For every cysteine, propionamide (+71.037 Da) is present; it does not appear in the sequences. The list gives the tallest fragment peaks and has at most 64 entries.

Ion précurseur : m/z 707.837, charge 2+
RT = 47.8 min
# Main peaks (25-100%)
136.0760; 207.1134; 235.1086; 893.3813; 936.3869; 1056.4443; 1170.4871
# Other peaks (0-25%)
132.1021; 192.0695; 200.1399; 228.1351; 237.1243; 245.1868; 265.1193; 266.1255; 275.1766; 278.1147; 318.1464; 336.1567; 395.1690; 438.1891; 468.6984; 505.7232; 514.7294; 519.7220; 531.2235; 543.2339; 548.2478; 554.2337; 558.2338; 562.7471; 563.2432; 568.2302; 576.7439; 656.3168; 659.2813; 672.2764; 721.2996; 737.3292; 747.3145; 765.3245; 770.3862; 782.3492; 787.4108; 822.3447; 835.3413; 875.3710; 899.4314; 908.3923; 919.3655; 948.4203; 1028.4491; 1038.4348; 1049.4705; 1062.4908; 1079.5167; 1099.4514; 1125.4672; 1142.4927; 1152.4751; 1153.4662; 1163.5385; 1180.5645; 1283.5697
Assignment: AYTYEHQYNLL
P(correct): 0.99
Chemical formula: C66H91N15O20
Calculated monoisotopic mass: 1413.6565 Da
Backbone bonds with an ion: 8 of 10
Precursor neutral mass: 1413.659 Da
Termini: one end was not made by the enzyme
Order not shown by the fragments: A1-Y2, Y4-E5
Peak assignments:
mz,ion
132.1021,y1+
245.1868,y2+
787.4108,y6+
1079.5167,y8+
1180.5645,y9+
235.1086,b2+
336.1567,b3+
765.3245,b6+
893.3813,b7+
1056.4443,b8+
1170.4871,b9+
1283.5697,b10+
770.3862,y6-NH3+
899.4314,y7-NH3+
1062.4908,y8-NH3+
1163.5385,y9-NH3+
318.1464,b3-H2O+
747.3145,b6-H2O+
875.3710,b7-H2O+
438.1891,b7-H2O++
1038.4348,b8-H2O+
519.7220,b8-H2O++
1152.4751,b9-H2O+
1153.4662,b9-NH3+
576.7439,b9-H2O++
207.1134,a2+
737.3292,a6+
1028.4491,a8+
1142.4927,a9+
200.1399,int(NL-CO)
228.1351,int(NL)
237.1243,int(YT-CO)
265.1193,int(YT)
266.1255,int(HQ)
278.1147,int(YN)
395.1690,int(EHQ)
531.2235,int(TYEH)
543.2339,int(HQYN)
558.2338,int(YEHQ)
136.0760,imm(Y)

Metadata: In vitro ubiquitinated recombinant DMC1 reduced with DTT, alkylated with acrylamide, FASP trypsin digestion; nanoLC (EASY-nLC 1200, C18) on Orbitrap Fusion Lumos, data-dependent HCD MS/MS. Enzyme: trypsin. The data come from Orbitrap Fusion Lumos.